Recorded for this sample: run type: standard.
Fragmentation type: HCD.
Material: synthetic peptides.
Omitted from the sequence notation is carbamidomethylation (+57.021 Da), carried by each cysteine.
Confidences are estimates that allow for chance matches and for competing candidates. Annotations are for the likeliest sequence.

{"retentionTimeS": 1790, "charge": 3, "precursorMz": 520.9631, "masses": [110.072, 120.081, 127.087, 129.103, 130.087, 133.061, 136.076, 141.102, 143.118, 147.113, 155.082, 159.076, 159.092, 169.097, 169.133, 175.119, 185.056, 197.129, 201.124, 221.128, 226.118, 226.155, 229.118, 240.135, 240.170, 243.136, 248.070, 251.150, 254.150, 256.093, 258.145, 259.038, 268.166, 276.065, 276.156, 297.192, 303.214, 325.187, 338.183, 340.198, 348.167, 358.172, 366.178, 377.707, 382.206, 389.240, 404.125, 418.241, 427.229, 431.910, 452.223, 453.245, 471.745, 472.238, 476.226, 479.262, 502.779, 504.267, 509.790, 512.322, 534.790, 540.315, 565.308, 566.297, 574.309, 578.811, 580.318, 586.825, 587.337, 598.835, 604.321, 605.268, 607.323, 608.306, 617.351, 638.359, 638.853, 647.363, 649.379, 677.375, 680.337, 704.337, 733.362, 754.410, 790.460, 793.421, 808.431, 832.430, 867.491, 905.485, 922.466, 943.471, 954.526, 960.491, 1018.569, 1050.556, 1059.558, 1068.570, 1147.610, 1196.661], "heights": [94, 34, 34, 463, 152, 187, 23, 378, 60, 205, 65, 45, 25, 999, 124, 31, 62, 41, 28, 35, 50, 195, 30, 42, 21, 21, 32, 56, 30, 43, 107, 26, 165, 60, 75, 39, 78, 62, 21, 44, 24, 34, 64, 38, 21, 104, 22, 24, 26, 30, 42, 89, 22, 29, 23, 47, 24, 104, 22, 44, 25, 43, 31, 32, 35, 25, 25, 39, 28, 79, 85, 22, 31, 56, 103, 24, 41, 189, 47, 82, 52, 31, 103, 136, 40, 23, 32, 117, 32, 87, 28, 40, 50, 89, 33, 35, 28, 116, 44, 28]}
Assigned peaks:
| m/z | ion |
|---|---|
| 147.113 | y1+ +K |
| 276.156 | y2+ +E |
| 389.240 | y3+ +L |
| 504.267 | y4+ +D |
| 617.351 | y5+ +L |
| 754.410 | y6+ +H |
| 377.707 | y6++ |
| 867.491 | y7+ +L |
| 954.526 | y8+ +S |
| 1068.570 | y9+ +N |
| 534.790 | y9++ |
| 1196.661 | y10+ +K |
| 598.835 | y10++ |
| 647.363 | y11++ +P |
| 431.910 | y11+++ |
| 169.097 | b2+ +PA |
| 268.166 | b3+ +V |
| 586.825 | b11++ |
| 129.103 | y1-H2O+ |
| 130.087 | y1-NH3+ |
| 258.145 | y2-H2O+ |
| 1050.556 | y9-H2O+ |
| 638.359 | y11-H2O++ |
| 638.853 | y11-NH3++ |
| 141.102 | a2+ |
| 240.170 | a3+ |
| 169.133 | int(VP-CO) |
| 197.129 | int(VP) |
| 201.124 | int(SL) |
| 226.155 | int(PK) |
| 229.118 | int(LD) |
| 243.136 | int(LE) |
| 251.150 | int(LH) |
| 338.183 | int(SLH) |
| 340.198 | int(PKN) |
| 366.178 | int(HLD) |
| 427.229 | int(PKNS) |
| 452.223 | int(NSLH) |
| 479.262 | int(LHLD) |
| 540.315 | int(PKNSL) |
| 677.375 | int(PKNSLH) |
| 110.072 | imm(H) |
Candidate: PAVPKNSLHLDLEK (0.99)
Molecular formula: C70H117N19O21; Mass error: +0.2 ppm; Bond coverage: 12 of 13; Observed mass: 1559.867 Da; Order taken from the database: P1-A2